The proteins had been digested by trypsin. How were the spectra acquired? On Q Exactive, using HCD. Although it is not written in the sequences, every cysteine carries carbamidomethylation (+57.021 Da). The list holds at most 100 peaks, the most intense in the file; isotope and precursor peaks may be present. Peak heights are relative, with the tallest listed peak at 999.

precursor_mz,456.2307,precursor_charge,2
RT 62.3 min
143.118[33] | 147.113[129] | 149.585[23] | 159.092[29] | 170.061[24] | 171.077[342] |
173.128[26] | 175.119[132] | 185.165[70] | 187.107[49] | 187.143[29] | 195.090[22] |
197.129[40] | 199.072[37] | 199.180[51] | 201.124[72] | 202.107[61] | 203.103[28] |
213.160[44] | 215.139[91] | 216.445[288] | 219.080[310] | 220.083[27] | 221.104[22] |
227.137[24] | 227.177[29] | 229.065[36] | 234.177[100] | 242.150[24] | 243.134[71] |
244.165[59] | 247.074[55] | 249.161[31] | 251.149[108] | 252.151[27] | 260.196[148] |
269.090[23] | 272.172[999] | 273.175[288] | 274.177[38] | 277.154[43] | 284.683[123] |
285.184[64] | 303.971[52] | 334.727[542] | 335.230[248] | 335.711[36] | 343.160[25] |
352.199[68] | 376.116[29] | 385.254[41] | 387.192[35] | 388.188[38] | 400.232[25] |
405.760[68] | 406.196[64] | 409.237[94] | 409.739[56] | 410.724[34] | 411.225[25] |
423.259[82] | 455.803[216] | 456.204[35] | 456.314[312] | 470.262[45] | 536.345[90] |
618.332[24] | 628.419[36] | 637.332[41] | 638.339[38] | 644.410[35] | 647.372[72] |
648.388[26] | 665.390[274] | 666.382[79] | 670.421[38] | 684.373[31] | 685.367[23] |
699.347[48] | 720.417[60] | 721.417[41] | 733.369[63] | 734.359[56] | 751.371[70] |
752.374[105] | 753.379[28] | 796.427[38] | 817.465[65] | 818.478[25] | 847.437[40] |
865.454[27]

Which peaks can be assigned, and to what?
147.11: y1
219.08: a2
220.08: a2 M+1
229.07: b2-H2O
247.07: b2
260.20: y2
376.12: b3
423.26: y3
536.35: y4
647.37: y5-H2O
665.39: y5
796.43: y6

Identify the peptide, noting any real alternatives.
1) DMELYLK (prob. 99%)

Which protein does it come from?
TBC1 domain family member 13 (TBC1D13, A0AAA9SJI3), residues 376 to 382.

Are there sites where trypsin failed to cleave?
No site was missed.

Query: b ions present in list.
b2 and b3.

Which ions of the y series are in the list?
y1, y2, y3, y4, y5 and y6.